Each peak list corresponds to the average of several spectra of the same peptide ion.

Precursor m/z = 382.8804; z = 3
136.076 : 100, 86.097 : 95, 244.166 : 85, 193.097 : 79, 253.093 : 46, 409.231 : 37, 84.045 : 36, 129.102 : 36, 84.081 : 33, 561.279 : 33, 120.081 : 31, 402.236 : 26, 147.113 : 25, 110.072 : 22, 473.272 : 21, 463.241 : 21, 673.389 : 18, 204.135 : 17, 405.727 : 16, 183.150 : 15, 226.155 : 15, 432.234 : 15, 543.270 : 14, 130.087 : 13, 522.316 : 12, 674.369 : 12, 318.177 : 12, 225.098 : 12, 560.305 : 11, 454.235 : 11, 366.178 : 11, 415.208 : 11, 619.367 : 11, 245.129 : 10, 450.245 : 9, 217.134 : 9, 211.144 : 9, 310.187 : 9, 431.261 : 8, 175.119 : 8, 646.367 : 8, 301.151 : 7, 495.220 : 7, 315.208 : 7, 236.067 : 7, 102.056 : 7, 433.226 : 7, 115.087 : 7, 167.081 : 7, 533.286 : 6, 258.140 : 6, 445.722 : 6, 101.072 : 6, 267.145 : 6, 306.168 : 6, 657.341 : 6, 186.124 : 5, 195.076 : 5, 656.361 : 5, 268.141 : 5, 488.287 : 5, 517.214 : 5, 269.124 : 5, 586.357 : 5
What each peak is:
  147.113 y1
  244.166 y2
  315.208 y3
  402.236 y4
  473.272 y5
  586.357 y6
  433.226 b3
  561.279 b4
  674.369 b5
  129.102 y1-18
  130.087 y1-17
  226.155 y2-18
  268.141 b2-18
  269.124 b2-17
  415.208 b3-18
  543.270 b4-18
  656.361 b5-18
  657.341 b5-17
  102.056 a1
  533.286 a4
  646.367 a5
  432.234 internal RFQ
  84.045 immonium E-18
  84.081 immonium K-17
  86.097 immonium L/I
  101.072 immonium Q
  120.081 immonium F
Peptide matches: {"ERFQLASAPK": "99%"}
Modifications: none
Molecular formula: C51H83N15O15
Calculated mass: 1145.6193 Da
Explained intensity: 49%
Organism: Escherichia coli
Order not fixed by the main ion series: E1-F3

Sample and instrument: The analysed material came from Escherichia coli. Ion dissociation was performed by HCD.